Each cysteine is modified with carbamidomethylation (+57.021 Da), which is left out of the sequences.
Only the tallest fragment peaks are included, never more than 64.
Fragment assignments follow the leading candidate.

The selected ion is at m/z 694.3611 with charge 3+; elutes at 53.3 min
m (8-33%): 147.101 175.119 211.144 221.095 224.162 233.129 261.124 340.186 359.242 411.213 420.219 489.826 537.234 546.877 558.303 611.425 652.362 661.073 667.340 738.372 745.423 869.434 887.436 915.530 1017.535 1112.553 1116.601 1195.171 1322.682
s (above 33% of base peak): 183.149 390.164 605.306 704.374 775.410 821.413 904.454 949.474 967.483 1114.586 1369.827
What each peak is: 175.119 is y1 | 359.242 is y3 | 605.306 is y5 | 704.374 is y6 | 775.410 is y7 | 904.454 is y8 | 1017.535 is y9 | 1114.586 is y10 | 667.340 is b6 | 738.372 is b7 | 420.219 is b8++ | 967.483 is b9 | 887.436 is y8-NH3 | 821.413 is b8-H2O | 411.213 is b8-H2O++ | 949.474 is b9-H2O | 183.149 is internal PL-CO | 211.144 is internal PL | 340.186 is internal PLE
Interpretation: SIHTIDATQPLEAVMDAIR - 99%
Chemical formula: C89H149N25O30S; Monoisotopic mass: 2080.0623 Da; Matched intensity: 62%; Bond coverage: 11 of 18; Observed mass: 2080.061 Da; Order taken from the database: S1-D6, M15-D16, A17-I18

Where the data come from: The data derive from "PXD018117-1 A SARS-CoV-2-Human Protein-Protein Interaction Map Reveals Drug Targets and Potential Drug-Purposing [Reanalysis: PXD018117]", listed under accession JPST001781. The protease here was trypsin. The data come from Q Exactive Plus.